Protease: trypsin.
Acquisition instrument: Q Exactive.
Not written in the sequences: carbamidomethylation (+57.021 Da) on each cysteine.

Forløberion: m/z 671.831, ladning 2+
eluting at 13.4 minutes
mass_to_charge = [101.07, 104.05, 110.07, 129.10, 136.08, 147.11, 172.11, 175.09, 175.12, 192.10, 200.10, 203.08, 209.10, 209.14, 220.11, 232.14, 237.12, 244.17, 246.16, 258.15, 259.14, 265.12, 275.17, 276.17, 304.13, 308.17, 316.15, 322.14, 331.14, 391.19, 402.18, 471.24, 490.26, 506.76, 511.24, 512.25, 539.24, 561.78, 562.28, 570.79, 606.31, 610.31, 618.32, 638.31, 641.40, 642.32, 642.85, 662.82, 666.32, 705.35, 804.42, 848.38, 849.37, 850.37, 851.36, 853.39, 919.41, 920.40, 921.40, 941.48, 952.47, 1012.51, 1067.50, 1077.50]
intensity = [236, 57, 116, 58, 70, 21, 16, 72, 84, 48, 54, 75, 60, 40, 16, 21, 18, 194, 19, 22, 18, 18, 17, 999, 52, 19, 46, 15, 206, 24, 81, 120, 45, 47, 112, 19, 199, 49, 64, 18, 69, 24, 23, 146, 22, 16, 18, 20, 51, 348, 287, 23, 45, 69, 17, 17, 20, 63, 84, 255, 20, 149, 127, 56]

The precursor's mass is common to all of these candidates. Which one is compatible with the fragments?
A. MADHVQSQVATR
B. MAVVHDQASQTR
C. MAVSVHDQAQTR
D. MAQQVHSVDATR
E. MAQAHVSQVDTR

E, i.e. MAQAHVSQVDTR.

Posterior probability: 0.99
What each peak is: 276.17 = y2 | 705.35 = y6 | 804.42 = y7 | 941.48 = y8 | 101.07 = immonium Q | 331.14 = b3 | 539.24 = b5 | 1012.51 = y9 | 638.31 = b6 | 1067.50 = b10 | 471.24 = y8++ | 110.07 = immonium H | 511.24 = a5 | 175.12 = y1 | 402.18 = b4 | 203.08 = b2 | 175.09 = a2 | 606.31 = y11++ | 562.28 = y10-NH3++ | 209.10 = internal-AH | 104.05 = immonium M | 200.10 = internal-AQ | 561.78 = y10-H2O++ | 506.76 = y9++ | 316.15 = internal-VDT | 490.26 = y4 | 610.31 = a6 | 391.19 = y3 | 618.32 = y5 | 952.47 = b9 | 308.17 = internal-AHV | 570.79 = y10++ | 259.14 = y2-NH3 | 172.11 = internal-AQ-CO